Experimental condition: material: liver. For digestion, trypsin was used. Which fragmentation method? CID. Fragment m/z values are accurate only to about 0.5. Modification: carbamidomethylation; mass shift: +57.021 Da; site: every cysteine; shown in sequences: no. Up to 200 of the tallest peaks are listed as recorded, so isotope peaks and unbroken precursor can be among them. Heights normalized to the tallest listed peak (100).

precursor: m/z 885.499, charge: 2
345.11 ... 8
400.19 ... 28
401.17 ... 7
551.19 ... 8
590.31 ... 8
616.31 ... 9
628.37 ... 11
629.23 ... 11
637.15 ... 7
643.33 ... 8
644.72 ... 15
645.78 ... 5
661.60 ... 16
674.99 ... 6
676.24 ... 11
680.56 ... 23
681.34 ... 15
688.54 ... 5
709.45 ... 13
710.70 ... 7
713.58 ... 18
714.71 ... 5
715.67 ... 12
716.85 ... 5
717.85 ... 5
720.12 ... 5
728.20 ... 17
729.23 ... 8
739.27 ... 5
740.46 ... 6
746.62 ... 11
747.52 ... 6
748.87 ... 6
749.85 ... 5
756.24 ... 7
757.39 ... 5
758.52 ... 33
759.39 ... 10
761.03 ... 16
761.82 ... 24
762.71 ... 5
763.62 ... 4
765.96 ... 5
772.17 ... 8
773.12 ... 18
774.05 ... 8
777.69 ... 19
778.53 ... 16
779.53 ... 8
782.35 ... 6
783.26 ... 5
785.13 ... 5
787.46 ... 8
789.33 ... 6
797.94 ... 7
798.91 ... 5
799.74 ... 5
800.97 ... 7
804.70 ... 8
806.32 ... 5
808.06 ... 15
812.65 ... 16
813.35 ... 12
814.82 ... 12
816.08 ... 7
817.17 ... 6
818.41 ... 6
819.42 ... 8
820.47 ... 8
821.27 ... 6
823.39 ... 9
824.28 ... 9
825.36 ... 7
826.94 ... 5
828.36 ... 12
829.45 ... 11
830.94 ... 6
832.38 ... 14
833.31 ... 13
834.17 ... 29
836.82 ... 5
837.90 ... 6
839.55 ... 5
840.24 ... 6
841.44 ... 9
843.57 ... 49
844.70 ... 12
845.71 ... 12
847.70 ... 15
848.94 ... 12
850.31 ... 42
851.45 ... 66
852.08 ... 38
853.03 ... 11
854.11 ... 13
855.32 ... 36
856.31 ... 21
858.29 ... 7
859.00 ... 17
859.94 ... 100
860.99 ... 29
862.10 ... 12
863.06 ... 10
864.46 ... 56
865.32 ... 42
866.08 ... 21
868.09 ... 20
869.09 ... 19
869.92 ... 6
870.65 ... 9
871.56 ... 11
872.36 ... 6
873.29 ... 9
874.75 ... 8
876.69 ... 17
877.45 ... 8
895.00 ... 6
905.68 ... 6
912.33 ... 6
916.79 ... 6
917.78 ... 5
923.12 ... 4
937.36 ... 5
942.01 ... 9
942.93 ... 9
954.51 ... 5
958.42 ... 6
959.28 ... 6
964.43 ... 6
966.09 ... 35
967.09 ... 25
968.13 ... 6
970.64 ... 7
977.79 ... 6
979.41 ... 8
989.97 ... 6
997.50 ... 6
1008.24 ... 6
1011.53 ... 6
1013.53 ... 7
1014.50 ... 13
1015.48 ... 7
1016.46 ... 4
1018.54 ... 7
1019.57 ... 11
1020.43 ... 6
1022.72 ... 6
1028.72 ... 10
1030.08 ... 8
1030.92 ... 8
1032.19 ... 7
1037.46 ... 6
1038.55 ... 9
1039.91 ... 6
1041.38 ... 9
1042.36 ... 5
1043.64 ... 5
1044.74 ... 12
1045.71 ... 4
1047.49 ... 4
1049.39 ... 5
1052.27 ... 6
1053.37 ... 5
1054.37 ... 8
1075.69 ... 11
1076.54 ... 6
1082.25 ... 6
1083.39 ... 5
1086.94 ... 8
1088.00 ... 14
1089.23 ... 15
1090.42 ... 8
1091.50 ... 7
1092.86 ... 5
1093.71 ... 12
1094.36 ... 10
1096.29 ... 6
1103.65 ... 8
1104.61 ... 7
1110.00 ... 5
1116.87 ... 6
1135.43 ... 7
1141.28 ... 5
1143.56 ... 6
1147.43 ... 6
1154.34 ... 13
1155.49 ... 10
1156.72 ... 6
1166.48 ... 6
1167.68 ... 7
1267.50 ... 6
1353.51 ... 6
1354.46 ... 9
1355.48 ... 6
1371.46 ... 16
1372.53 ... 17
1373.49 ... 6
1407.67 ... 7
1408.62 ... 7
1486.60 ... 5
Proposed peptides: unidentified
Neutral mass: 1768.983 Da